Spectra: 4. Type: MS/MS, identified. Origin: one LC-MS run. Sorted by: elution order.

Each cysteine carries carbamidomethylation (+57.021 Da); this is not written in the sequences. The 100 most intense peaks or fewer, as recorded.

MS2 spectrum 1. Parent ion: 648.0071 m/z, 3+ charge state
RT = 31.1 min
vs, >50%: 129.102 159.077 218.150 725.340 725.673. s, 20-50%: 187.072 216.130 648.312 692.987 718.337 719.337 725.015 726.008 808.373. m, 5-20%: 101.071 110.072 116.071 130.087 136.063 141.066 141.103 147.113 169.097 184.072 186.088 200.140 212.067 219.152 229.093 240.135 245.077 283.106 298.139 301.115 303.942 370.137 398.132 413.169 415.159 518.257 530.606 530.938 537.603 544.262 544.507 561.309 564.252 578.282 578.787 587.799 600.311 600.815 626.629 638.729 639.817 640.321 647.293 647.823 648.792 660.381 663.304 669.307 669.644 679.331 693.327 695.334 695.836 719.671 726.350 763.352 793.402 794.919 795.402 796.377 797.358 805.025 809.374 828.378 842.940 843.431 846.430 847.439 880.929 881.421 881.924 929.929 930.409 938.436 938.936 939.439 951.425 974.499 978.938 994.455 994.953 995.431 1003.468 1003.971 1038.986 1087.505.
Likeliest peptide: EKVASVEPQGQEVSGNKR, fairly confident
Matched intensity: 5%
Protein: Myomegalin (Pde4dip, Q80YT7)
Fragment annotation: {"240.14": "b2-H2O", "600.31": "y11++", "842.94": "y16++", "600.82": "y11++ 13C", "101.07": "immonium Q", "561.31": "y5", "974.50": "y9", "793.40": "y15++", "660.38": "y6"}

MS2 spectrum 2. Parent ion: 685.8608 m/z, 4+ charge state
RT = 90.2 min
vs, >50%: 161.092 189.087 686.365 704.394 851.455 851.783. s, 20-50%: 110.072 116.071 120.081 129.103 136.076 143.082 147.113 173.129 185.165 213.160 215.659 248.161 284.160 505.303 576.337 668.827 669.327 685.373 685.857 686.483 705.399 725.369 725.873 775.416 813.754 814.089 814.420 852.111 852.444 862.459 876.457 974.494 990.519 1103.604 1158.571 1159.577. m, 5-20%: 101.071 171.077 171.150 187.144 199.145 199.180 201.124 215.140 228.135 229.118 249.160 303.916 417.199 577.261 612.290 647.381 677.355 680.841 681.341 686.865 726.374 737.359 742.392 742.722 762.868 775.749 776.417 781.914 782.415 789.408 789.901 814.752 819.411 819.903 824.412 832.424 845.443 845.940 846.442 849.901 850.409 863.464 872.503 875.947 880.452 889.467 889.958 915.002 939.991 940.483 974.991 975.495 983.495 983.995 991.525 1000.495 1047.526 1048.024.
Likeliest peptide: STLDVADRTELADHLIQSAGAASAVTK, confident
Matched intensity: 58%
Protein: Interferon-inducible protein AIM2 (Aim2, Q91VJ1)
Fragment annotation: {"704.39": "y8", "851.78": "y25+++ 13C", "189.09": "b2", "851.46": "y25+++", "161.09": "a2", "814.09": "y24+++ 13C", "813.75": "y24+++", "775.42": "y23+++", "685.86": "parent++++", "852.11": "y25+++ 13C2", "143.08": "AA internal", "129.10": "y1-H2O", "576.34": "y6", "862.46": "y10", "814.42": "y24+++ 13C2", "974.49": "b18-H2O++", "116.07": "y2-NH3++", "990.52": "y11", "110.07": "immonium H", "852.44": "y25+++ 13C3", "705.40": "y8 13C", "284.16": "b3-H2O", "876.46": "b16++ 13C", "147.11": "y1", "505.30": "y5", "248.16": "y2", "1103.60": "y12", "875.95": "b16++", "775.75": "y23+++ 13C", "939.99": "b17++", "819.41": "b15++", "215.14": "TL internal", "187.14": "TL-CO internal", "417.20": "b4", "201.12": "y4-NH3++", "974.99": "b18-H2O++ 13C", "742.39": "y22+++", "814.75": "y24+++ 13C3", "1047.53": "b20++", "647.38": "y7", "975.50": "b18-H2O++ 13C2", "742.72": "y22+++ 13C", "101.07": "immonium Q", "171.08": "b2-H2O", "762.87": "b14++", "845.44": "y10-NH3", "863.46": "y10 13C", "991.53": "y11 13C", "984.00": "b18++ 13C", "229.12": "LD internal", "983.50": "b18++", "1048.02": "b20++ 13C"}

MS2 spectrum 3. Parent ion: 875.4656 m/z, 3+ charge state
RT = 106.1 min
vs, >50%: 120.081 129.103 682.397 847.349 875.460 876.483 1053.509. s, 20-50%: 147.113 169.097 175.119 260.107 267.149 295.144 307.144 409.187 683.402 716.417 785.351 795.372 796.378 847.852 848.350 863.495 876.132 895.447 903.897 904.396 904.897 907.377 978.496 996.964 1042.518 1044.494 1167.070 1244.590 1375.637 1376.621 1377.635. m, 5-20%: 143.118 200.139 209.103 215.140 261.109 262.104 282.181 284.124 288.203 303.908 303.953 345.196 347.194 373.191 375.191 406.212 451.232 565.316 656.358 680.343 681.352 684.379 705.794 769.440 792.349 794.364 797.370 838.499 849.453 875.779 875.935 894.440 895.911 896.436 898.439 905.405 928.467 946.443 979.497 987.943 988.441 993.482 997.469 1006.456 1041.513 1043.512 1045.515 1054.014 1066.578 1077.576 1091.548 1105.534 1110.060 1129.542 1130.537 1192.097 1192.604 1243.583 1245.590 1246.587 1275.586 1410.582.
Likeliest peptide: LKDEGLLPNKYFEVDFPMIVTR, fairly confident
Matched intensity: 17%
Protein: Leucine carboxyl methyltransferase 1 (Lcmt1, A2RTH5)
Fragment annotation: {"120.08": "immonium F", "875.46": "parent+++", "716.42": "y6", "978.50": "y8", "863.50": "y7", "175.12": "y1", "928.47": "y15++", "849.45": "b8-NH3", "1192.60": "y20++ 13C", "1077.58": "y9", "769.44": "b7", "656.36": "b6", "1192.10": "y20++", "979.50": "y8 13C"}

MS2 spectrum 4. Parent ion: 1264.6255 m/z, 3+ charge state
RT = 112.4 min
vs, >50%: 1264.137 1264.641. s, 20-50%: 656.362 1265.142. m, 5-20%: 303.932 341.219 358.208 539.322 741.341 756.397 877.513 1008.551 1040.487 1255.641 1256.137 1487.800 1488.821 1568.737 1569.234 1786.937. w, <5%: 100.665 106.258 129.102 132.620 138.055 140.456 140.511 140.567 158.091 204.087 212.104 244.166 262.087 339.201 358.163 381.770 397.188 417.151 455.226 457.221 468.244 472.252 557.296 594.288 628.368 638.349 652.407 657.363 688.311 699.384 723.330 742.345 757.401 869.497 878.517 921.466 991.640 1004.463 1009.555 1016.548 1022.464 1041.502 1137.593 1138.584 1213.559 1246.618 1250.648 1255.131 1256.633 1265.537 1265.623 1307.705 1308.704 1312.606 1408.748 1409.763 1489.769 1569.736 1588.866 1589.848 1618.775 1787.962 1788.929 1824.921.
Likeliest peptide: KAEEVVPPAMYQFSQYVCQQTGLEMPQLPTPPK, fairly confident
Matched intensity: 24%
Protein: MICOS complex subunit MIC13 (Micos13, Q8R404)
Fragment annotation: {"656.36": "b6", "877.51": "y8", "341.22": "y3", "539.32": "y5", "1569.23": "y27++ 13C", "1008.55": "y9", "1568.74": "y27++", "1569.74": "y27++ 13C2", "657.36": "b6 13C", "557.30": "b5", "1307.71": "y12", "878.52": "y8 13C", "1408.75": "y13", "628.37": "a6", "244.17": "y2", "638.35": "b6-H2O", "1137.59": "y10", "1308.70": "y12 13C", "1409.76": "y13 13C", "358.16": "EEV internal", "1009.56": "y9 13C", "1618.78": "b28-NH3++", "1824.92": "y16", "339.20": "PQL internal", "652.41": "y6", "688.31": "PPAMYQ internal", "129.10": "y1-H2O"}

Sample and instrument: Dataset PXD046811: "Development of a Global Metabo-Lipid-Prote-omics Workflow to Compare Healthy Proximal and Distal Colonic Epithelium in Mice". The sample was taken from Mus musculus. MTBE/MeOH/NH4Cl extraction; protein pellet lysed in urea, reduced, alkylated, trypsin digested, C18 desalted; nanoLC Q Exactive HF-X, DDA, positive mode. Experimental condition: genotype: wild type; health: healthy. The peptides result from digestion with trypsin. Spectra were acquired by HCD fragmentation; the instrument was Q Exactive HF-X.